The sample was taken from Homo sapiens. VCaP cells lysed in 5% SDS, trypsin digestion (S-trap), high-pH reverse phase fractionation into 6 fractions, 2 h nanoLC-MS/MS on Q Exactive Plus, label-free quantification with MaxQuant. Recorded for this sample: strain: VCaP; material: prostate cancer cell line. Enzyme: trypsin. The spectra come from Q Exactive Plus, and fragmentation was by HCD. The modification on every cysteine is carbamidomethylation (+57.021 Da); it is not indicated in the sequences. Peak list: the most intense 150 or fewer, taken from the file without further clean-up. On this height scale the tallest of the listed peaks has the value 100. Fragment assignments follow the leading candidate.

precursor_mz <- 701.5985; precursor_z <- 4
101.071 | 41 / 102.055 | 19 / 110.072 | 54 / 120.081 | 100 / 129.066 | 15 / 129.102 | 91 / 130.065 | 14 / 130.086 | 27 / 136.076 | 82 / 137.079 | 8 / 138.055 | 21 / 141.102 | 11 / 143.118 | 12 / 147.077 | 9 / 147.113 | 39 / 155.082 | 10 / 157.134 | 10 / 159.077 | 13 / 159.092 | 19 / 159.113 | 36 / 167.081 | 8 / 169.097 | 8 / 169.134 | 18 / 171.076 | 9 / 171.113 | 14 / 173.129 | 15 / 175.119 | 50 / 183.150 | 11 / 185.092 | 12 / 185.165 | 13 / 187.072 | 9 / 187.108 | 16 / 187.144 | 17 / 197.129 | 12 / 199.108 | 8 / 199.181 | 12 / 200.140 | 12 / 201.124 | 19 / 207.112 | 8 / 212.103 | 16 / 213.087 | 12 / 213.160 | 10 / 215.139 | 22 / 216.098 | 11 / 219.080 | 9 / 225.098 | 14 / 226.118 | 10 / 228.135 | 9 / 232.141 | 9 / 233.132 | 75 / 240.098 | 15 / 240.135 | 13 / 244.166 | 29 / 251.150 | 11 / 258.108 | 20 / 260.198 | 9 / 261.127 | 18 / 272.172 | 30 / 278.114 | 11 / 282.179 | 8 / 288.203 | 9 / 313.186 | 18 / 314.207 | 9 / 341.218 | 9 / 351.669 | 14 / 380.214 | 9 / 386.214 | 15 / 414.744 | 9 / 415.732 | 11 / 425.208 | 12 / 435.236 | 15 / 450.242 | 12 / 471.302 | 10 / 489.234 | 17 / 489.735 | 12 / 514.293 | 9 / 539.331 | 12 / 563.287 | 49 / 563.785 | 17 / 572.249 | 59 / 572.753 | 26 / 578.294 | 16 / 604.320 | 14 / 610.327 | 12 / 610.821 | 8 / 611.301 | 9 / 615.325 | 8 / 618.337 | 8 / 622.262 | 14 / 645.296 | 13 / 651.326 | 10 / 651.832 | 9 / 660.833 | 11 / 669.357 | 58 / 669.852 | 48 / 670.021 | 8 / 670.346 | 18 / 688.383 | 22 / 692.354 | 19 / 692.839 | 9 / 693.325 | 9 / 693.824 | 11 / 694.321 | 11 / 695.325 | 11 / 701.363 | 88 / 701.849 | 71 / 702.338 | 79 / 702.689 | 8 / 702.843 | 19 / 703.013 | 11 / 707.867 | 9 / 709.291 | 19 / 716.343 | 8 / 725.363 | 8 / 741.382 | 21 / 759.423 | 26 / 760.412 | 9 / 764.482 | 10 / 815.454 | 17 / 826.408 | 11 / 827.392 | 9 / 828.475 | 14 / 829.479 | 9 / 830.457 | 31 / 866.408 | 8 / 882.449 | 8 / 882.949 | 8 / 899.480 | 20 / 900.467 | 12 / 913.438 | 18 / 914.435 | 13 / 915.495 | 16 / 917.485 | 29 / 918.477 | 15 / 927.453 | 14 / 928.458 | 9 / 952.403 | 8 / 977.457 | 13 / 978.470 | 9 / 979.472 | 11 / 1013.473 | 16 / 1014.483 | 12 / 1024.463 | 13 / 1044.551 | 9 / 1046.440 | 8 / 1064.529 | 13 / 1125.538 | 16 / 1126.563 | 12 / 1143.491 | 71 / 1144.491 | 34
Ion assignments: 101.071 is Q immonium, 102.055 is E immonium, 110.072 is H immonium, 159.113 is a2+, 169.097 is b2-H2O+, 175.119 is y1+, 187.108 is b2+, 272.172 is y2+, 282.179 is b3-H2O+, 414.744 is y7++, 471.302 is y4+, 578.294 is y10-NH3++, 618.337 is y5+, 651.326 is y11++, 651.832 is y11++ 13C, 707.867 is y12++, 828.475 is y7+, 829.479 is y7+ 13C, 915.495 is y8+, 1013.473 is b10+, 1014.483 is b10+ 13C, 1044.551 is y9+
Likeliest peptide: SVISHSVTSDM(+15.99)QTIEQESPIM(+15.99)AKPR
Match probability: 90%
Runners-up: none in contention
PTMs: oxidation on M11 and oxidation on M21
Elemental formula: C116H195N33O43S2
Mass error: +4.3 ppm
Matched intensity: 14%
Protein: ADP-ribosylation factor GTPase-activating protein 3 (ARFGAP3, Q9NP61)
Protein positions: 314-338
Observed mass: 2802.365 Da
Order not shown by the fragments: S1-V2, I3-D10, M11-T13, E15-Q16, P19-I20, A22-K23